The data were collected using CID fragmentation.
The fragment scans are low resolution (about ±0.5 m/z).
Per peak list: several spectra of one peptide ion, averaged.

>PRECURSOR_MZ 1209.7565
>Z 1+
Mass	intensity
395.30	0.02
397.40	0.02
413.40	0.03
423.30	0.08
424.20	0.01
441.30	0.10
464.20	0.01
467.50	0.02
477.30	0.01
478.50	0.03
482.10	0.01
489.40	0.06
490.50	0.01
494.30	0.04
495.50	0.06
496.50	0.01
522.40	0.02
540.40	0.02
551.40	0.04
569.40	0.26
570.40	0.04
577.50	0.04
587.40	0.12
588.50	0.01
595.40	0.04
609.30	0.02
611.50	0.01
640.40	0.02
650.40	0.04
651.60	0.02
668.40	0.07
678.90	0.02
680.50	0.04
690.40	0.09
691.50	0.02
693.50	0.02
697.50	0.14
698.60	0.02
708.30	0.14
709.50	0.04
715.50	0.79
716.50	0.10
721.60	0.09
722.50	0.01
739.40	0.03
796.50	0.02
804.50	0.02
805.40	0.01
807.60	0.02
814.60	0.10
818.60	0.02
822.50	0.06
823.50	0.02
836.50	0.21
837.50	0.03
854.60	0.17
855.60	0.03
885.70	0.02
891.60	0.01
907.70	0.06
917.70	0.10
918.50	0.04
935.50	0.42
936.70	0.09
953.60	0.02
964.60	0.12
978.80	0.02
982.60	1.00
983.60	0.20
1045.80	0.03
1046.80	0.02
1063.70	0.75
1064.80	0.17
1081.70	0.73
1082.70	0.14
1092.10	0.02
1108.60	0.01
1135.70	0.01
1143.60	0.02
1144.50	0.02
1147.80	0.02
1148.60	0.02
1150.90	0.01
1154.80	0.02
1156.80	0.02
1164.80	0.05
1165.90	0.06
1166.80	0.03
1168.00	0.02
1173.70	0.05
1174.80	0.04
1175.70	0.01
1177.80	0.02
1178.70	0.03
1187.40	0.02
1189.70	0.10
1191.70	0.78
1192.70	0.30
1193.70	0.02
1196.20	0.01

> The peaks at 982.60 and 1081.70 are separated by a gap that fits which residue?
The separation is 99.10, consistent with valine (V) at residue mass 99.07.

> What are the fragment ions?
y(6) (715.50); y(7) +V (814.60); y(9) +PA (982.60); y(10) +V (1081.70); b(7) (721.60); b(9) +TL (935.50); b(10) +K (1063.70); y(6)-H2O (697.50); y(9)-H2O (964.60); b(9)-H2O (917.70); precursor-H2O (1191.70); y(6)-H2O 13C (698.60); y(6) 13C (716.50); b(7) 13C (722.50); y(9) 13C (983.60); b(10) 13C (1064.80); y(10) 13C (1082.70)

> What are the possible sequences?
1) KVPAVPETLKK [very strong, 99%]

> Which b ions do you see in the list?
b7, b9 and b10.

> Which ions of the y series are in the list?
y6, y7, y9 and y10.

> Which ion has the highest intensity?
For m/z 982.60, the assignment is y(9): the last 9 residues (PAVPETLKK), charge 1+.

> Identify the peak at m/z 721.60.
m/z: 721.60 | Ion: b(7) | Description: the first 7 residues (KVPAVPE), charge 1+